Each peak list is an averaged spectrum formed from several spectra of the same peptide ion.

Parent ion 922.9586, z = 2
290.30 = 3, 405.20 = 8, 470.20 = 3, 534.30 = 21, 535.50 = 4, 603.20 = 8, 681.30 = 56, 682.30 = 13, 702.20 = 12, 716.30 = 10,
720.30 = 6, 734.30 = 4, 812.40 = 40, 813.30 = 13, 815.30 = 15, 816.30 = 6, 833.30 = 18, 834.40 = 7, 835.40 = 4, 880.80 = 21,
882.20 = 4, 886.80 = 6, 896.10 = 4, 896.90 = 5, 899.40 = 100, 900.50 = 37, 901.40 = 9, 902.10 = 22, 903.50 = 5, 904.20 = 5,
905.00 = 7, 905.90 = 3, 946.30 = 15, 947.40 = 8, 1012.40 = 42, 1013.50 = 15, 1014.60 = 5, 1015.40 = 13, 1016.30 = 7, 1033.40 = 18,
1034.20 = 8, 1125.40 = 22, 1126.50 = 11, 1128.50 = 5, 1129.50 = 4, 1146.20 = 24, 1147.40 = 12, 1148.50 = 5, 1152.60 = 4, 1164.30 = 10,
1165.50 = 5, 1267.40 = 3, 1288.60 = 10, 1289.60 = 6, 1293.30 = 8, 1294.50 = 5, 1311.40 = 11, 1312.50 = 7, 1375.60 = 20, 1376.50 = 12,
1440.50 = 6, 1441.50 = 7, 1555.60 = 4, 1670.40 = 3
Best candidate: VISAVSYIISMFEDDR 0.99
Modified residues: none
Monoisotopic mass: 1843.9026 Da
Share of listed intensity explained: 73%
Species: Rattus norvegicus
Residues whose order the peaks leave open: V1-V5, D15-R16
Interpreted peaks: 290.30 y2, 405.20 y3, 470.20 b5, 534.30 y4, 681.30 y5, 682.30 y5+i, 702.20 b7-H2O, 720.30 b7, 812.40 y6, 813.30 y6+i, 815.30 b8-H2O, 816.30 b8-H2O+i, 833.30 b8, 834.40 b8+i, 882.20 y7-NH3, 899.40 y7, 900.50 y7+i, 946.30 b9, 947.40 b9+i, 1012.40 y8, 1013.50 y8+i, 1015.40 b10-H2O, 1016.30 b10-H2O+i, 1033.40 b10, 1125.40 y9, 1126.50 y9+i, 1288.60 y10, 1289.60 y10+i, 1311.40 b12, 1312.50 b12+i, 1375.60 y11, 1376.50 y11+i, 1440.50 b13, 1441.50 b13+i, 1555.60 b14

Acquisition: Sample origin: Rattus norvegicus. For these spectra the fragmentation method was CID. Low-resolution MS/MS; allow 0.5 m/z on fragment masses.